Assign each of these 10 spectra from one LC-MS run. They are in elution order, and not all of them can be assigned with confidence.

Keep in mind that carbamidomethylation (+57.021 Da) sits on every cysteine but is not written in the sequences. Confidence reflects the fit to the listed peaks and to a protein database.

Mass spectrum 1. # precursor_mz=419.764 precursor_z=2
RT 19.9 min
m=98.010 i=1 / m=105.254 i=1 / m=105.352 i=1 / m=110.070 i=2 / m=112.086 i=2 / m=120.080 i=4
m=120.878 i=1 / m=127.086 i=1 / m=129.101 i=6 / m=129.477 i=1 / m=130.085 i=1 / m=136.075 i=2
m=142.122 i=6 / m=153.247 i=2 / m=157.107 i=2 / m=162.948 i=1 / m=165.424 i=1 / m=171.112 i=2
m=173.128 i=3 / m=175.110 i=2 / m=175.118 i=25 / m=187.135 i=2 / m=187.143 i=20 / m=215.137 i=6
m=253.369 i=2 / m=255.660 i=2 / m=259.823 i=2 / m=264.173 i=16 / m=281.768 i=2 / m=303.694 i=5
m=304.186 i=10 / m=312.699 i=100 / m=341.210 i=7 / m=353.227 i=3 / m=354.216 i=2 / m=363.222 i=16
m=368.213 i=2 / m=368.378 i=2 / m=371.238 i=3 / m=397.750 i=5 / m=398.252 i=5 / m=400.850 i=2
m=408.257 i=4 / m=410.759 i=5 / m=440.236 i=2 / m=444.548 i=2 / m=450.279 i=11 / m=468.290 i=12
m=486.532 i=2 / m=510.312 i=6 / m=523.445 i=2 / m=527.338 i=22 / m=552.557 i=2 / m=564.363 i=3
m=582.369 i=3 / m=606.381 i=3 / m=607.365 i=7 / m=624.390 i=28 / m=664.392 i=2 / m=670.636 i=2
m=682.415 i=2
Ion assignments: -
Peptide: unknown

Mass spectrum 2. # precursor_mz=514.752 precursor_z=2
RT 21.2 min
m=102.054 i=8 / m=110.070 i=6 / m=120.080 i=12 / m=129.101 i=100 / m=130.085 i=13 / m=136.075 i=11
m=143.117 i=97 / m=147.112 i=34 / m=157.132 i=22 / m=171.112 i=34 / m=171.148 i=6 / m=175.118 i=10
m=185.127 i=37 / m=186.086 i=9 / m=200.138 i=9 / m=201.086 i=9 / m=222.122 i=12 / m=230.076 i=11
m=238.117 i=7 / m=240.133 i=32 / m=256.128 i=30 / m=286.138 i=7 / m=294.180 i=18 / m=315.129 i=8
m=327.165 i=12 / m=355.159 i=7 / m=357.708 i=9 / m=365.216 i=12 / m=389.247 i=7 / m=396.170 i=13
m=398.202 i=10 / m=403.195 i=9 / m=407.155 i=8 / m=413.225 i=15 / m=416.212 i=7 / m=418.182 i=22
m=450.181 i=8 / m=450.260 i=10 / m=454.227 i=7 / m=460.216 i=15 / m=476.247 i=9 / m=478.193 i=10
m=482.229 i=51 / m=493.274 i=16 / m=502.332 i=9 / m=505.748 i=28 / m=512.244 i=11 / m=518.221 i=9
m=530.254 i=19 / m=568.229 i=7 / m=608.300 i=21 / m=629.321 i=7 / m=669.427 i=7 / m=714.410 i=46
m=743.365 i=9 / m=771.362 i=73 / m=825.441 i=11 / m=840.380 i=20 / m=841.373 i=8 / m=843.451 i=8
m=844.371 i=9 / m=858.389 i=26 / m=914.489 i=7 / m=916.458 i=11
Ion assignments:
a_1 102.054
Imm-F 120.080
y_1-H2O 129.101
y_1-NH3 130.085
Imm-Y 136.075
y_1 147.112
b_2-H2O 240.133
y_2 294.180
int(DQA) 315.129
y_3 365.216
b_3-H2O 403.195
int(YDQ) 407.155
y_4-NH3 476.247
int(YDQA) 478.193
y_4 493.274
prec-H2O++ 505.748
b_4-H2O 518.221
y_5 608.300
y_6 771.362
Peptide: EKYDQAFK (confidence 99%)
Calculated monoisotopic mass: 1027.4975 Da
Bonds covered: 6 of 7
Likely interfering peptide: LAEPDINKK, charge 2, m/z 514.29; its peaks: b_2 185.127, y_3 389.247, y_4 502.332, y_6 714.410, y_7 843.451, y_8 914.489

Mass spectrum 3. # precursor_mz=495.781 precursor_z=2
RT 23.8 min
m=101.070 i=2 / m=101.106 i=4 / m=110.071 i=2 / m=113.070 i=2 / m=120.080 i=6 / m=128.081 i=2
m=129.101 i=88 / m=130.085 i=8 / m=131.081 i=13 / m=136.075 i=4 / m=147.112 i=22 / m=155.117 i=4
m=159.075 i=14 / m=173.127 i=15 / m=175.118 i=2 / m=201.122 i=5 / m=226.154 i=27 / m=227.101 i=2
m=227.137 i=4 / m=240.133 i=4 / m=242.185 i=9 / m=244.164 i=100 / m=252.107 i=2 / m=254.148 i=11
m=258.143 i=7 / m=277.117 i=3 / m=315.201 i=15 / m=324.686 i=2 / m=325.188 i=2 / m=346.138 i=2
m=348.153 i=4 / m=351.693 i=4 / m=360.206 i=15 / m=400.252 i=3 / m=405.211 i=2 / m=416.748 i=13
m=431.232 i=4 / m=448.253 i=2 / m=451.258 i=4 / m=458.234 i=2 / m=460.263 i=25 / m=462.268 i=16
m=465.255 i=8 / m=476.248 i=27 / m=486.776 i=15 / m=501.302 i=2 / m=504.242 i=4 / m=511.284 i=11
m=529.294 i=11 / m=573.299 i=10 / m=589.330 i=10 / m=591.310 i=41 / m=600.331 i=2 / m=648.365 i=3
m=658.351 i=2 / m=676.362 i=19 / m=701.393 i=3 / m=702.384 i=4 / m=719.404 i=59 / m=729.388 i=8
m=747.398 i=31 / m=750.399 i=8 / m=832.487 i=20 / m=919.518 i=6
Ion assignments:
Imm-K 101.106
Imm-F 120.080
y_1-H2O 129.101
y_1-NH3 130.085
a_2 131.081
y_1 147.112
b_2 159.075
int(SL-CO) 173.127
int(SL) 201.122
y_2-H2O 226.154
y_2-NH3 227.137
int(KE-H2O) 240.133
int(LK) 242.185
y_2 244.164
b_3-H2O 254.148
int(KE) 258.143
int(EF) 277.117
y_3 315.201
int(EFA) 348.153
y_6-NH3++ 351.693
y_6++ 360.206
b_4 400.252
int(KEF) 405.211
y_7++ 416.748
y_8-H2O++ 451.258
y_8++ 460.263
y_4 462.268
int(KEFA) 476.248
prec-H2O++ 486.776
a_5 501.302
b_5-H2O 511.284
b_5 529.294
y_5-H2O 573.299
y_5 591.310
a_6 648.365
b_6-H2O 658.351
b_6 676.362
y_6-H2O 701.393
y_6-NH3 702.384
y_6 719.404
b_7-H2O 729.388
b_7 747.398
y_7 832.487
y_8 919.518
Peptide: ASLKEFAPK (confidence 99%)
Calculated monoisotopic mass: 989.5546 Da
Bonds covered: 8 of 8

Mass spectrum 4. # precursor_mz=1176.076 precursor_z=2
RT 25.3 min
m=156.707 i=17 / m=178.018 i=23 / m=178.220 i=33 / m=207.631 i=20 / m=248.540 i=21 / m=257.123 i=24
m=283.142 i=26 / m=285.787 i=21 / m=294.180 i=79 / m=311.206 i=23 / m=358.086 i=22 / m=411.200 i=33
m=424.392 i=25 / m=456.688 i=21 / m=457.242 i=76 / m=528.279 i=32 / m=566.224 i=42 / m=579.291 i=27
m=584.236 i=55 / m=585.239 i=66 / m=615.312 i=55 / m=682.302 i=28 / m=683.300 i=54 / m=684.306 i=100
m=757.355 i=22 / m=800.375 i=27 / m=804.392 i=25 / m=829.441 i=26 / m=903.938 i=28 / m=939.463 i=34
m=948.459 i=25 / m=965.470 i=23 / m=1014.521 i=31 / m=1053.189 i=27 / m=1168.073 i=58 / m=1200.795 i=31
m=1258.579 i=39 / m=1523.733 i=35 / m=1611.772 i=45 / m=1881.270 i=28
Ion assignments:
int(GQA) 257.123
y_2 294.180
b_4-H2O 411.200
y_3 457.242
y_4 528.279
y_5 615.312
y_7 829.441
b_9 965.470
y_9 1014.521
y_11 1258.579
y_13 1523.733
Peptide: ENKGQAISHKEDNATLSAYFK (confidence 90%)
Calculated monoisotopic mass: 2350.1553 Da
Bonds covered: 9 of 20

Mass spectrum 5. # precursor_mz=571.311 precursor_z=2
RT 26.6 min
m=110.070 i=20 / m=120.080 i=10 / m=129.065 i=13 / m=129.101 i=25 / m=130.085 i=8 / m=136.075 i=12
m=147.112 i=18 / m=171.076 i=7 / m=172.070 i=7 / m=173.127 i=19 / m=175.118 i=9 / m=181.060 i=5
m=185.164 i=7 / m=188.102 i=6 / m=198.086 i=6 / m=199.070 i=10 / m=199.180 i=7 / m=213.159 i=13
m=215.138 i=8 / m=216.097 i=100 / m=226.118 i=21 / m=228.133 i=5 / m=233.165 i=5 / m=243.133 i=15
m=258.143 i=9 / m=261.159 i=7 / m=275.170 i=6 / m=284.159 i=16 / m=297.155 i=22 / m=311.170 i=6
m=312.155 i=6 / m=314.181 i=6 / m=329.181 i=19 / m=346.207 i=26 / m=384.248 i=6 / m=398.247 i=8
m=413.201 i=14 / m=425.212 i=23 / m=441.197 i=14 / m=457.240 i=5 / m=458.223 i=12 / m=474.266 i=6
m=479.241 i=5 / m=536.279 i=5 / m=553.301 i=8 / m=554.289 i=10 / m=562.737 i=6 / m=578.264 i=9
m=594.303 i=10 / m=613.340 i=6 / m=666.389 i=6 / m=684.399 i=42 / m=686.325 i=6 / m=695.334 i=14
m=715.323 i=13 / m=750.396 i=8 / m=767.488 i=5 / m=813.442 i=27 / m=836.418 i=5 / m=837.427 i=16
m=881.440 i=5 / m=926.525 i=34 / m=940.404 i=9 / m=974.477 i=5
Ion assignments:
y_1-H2O 129.101
y_1-NH3 130.085
y_1 147.112
a_2 188.102
b_2-H2O 198.086
b_2-NH3 199.070
int(LE-CO) 215.138
b_2 216.097
int(PQ) 226.118
int(NL) 228.133
int(LE) 243.133
y_2-NH3 258.143
y_2 275.170
int(PQA) 297.155
b_3-H2O 311.170
b_3-NH3 312.155
b_3 329.181
y_3 346.207
int(PQAQ) 425.212
b_4-NH3 441.197
y_4-NH3 457.240
b_4 458.223
y_4 474.266
b_5-H2O 553.301
y_6 684.399
y_7 813.442
y_8 926.525
Peptide: TNLEIPQAQK (confidence 98%)
Calculated monoisotopic mass: 1140.6139 Da
Bonds covered: 7 of 9

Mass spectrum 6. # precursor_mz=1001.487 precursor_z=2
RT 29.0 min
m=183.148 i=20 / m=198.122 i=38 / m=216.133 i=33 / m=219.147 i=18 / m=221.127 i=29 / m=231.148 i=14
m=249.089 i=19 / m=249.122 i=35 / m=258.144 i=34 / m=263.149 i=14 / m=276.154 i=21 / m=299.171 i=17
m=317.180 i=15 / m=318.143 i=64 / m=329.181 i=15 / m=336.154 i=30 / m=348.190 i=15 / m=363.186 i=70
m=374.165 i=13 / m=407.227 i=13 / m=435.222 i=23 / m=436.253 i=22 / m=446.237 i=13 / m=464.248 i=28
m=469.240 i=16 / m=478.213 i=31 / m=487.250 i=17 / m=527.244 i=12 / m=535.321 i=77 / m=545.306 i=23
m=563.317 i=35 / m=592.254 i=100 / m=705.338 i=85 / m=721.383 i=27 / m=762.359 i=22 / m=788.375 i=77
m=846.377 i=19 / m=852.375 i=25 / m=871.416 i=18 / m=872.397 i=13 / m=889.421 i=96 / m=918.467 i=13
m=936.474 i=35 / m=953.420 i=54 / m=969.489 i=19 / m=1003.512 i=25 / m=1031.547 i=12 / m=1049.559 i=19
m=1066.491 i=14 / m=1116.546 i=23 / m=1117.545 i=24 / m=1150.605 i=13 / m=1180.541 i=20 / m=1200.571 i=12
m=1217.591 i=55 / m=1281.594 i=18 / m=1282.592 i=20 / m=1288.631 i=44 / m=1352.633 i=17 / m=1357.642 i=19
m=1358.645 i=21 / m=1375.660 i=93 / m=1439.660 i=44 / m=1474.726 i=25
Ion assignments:
b_2-H2O 198.122
b_2 216.133
int(TF-CO) 221.127
int(TM[Oxidation]) 249.089
int(TF) 249.122
y_2-H2O 258.144
y_2 276.154
b_3-H2O 299.171
b_3 317.180
int(STF-H2O) 318.143
int(TNI) 329.181
int(STF) 336.154
int(TFV) 348.190
y_3 363.186
int(SATN) 374.165
int(STFV) 435.222
a_4 436.253
b_4-H2O 446.237
b_4 464.248
y_4 478.213
a_5 535.321
b_5-H2O 545.306
b_5 563.317
y_5 592.254
y_6 705.338
b_7 721.383
y_7-CH4SO 788.375
y_7 852.375
y_8-CH4SO 889.421
b_9-H2O 918.467
b_9 936.474
y_8 953.420
prec-CH4SO++ 969.489
b_10-H2O 1031.547
b_10 1049.559
y_10-CH4SO 1116.546
y_10-CH4SO iso1 1117.545
b_11 1150.605
y_10 1180.541
y_11-CH4SO 1217.591
y_11 1281.594
y_11 iso1 1282.592
y_12-CH4SO 1288.631
y_12 1352.633
y_13-CH4SO 1375.660
y_13 1439.660
y_14-CH4SO 1474.726
Peptide: KSTFVSATNITM[Oxidation]LNDSEK (confidence 99%)
Calculated monoisotopic mass: 2000.9725 Da
Bonds covered: 15 of 17

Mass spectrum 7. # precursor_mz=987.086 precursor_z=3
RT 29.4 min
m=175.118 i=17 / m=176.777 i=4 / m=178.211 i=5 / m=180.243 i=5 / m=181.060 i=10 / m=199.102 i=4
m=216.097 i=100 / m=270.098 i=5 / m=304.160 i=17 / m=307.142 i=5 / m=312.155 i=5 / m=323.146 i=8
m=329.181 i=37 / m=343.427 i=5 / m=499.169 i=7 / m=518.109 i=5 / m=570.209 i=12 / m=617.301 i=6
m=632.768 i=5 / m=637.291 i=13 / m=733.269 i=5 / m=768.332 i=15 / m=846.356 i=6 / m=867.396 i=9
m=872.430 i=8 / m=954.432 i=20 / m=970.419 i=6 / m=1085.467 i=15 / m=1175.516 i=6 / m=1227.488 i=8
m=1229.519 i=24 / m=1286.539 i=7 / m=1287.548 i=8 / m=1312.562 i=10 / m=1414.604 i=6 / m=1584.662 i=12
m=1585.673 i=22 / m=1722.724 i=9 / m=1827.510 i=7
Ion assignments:
y_1 175.118
b_2 216.097
y_2 304.160
b_3-NH3 312.155
int(HNA) 323.146
b_3 329.181
int(SCHN) 499.169
y_5 637.291
y_6 768.332
y_7 867.396
y_8 954.432
y_9 1085.467
y_11 1229.519
y_12-CH4SO 1312.562
y_15-CH4SO 1584.662
y_15-CH4SO iso1 1585.673
Peptide: SQLISCHNAYHGNTM[Oxidation]GSMSVMGFEER (confidence 90%)
Calculated monoisotopic mass: 2958.2517 Da
Bonds covered: 10 of 25

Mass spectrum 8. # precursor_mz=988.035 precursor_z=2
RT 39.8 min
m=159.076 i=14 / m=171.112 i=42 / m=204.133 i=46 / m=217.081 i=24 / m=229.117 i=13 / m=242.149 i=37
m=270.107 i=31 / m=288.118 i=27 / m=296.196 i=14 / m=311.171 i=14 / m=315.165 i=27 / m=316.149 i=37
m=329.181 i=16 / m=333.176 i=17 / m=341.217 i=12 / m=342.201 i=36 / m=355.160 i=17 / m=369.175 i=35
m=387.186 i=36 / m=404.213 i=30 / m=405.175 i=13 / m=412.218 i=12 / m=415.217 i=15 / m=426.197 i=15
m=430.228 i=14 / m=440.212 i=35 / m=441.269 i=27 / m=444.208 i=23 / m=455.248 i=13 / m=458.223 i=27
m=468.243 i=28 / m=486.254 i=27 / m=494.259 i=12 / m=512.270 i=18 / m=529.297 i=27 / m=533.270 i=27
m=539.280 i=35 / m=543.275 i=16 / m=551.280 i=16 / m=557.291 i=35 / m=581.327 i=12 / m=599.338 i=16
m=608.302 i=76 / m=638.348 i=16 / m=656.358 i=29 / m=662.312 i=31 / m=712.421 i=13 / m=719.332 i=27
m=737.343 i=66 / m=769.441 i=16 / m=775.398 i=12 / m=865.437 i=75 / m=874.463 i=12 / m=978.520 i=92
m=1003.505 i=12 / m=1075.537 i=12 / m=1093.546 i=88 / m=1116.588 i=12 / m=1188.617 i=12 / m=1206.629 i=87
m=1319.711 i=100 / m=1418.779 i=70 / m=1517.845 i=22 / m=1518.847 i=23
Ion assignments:
int(AS) 159.076
b_2 171.112
y_2 204.133
int(SE) 217.081
int(EV) 229.117
b_3 242.149
int(ASE-H2O) 270.107
int(ASE) 288.118
b_4-H2O 311.171
y_3-H2O 315.165
y_3-NH3 316.149
b_4 329.181
y_3 333.176
int(LLD) 342.201
y_4-NH3 387.186
y_4 404.213
int(EGFA) 405.175
int(SEVV) 415.217
a_5 430.228
b_5-H2O 440.212
int(EVVL) 441.269
b_5 458.223
int(DIKE) 486.254
a_6 529.297
y_5-H2O 533.270
b_6-H2O 539.280
y_5 551.280
b_6 557.291
y_6 608.302
b_7-H2O 638.348
b_7 656.358
y_7-H2O 719.332
y_7 737.343
b_8 769.441
y_8 865.437
y_9 978.520
y_10-H2O 1075.537
y_10 1093.546
y_11-H2O 1188.617
y_11 1206.629
y_12 1319.711
y_13 1418.779
y_14 1517.845
y_14 iso1 1518.847
Peptide: GIASEVVLLDIKEGFAEGK (confidence 99%)
Calculated monoisotopic mass: 1974.0674 Da
Bonds covered: 16 of 18

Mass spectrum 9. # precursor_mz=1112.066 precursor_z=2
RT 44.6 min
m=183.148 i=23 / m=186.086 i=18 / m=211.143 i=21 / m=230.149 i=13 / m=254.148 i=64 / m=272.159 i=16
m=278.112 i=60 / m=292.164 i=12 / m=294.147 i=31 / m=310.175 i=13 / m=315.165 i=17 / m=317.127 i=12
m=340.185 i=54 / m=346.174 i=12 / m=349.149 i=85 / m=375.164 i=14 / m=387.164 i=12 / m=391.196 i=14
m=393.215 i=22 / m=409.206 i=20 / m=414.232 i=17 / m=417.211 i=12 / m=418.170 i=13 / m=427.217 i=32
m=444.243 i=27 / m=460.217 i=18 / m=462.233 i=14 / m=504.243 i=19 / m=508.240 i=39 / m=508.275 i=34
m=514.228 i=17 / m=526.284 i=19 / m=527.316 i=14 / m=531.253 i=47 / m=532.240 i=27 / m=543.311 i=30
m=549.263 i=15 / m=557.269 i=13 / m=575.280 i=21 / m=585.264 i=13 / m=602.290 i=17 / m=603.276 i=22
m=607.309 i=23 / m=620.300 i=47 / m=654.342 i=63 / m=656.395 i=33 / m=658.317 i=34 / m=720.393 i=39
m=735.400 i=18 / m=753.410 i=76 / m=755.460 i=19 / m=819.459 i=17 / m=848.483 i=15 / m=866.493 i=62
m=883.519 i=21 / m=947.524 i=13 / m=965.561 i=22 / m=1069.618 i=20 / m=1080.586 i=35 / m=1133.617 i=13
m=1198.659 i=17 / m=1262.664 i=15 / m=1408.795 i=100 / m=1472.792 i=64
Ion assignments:
y_2-CH4SO 230.149
b_3-H2O 254.148
b_3 272.159
y_2 294.147
int(SVQ) 315.165
int(NAM) 317.127
int(PIE) 340.185
int(YNA) 349.149
int(IYN) 391.196
y_3 393.215
int(SVQV) 414.232
b_4-H2O 417.211
int(PIES) 427.217
y_4-CH4SO 444.243
int(IYNA) 462.233
y_4 508.240
int(PIESV) 526.284
b_5-H2O 531.253
b_5-NH3 532.240
y_5-CH4SO 543.311
b_5 549.263
b_6-H2O 602.290
b_6-NH3 603.276
y_5 607.309
b_6 620.300
int(PIESVQ) 654.342
y_6-CH4SO 656.395
y_6 720.393
y_7-CH4SO 755.460
y_7 819.459
y_8-CH4SO 883.519
y_8 947.524
y_10-CH4SO 1069.618
y_10 1133.617
y_11-CH4SO 1198.659
y_11 1262.664
y_13-CH4SO 1408.795
y_13 1472.792
Peptide: ASIYNAMPIESVQVLVDVM[Oxidation]K (confidence 99%)
Calculated monoisotopic mass: 2222.1327 Da
Bonds covered: 13 of 19

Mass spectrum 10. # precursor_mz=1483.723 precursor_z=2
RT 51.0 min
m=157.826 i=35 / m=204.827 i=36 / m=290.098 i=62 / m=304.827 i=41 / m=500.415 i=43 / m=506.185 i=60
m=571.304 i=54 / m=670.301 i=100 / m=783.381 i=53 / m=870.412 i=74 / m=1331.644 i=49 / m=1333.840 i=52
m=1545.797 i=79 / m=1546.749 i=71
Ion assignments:
b_3 290.098
b_5-H2O 506.185
int(PITSTA) 571.304
y_6 670.301
y_7 783.381
y_8 870.412
y_12 1331.644
y_14 1545.797
Peptide: SSDFSIDPITSTAVITVNTFSLGSYTDK (confidence 60%) / other (confidence 40%)

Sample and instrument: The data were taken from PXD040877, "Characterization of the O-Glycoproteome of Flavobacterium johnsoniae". Sample species: Flavobacterium johnsoniae UW101. The sample: strain: UW101; material: soluble fraction; extract: SDS-PAGE gel bands, trypsin digest. The sample was digested using trypsin. Measured on Orbitrap Fusion Lumos.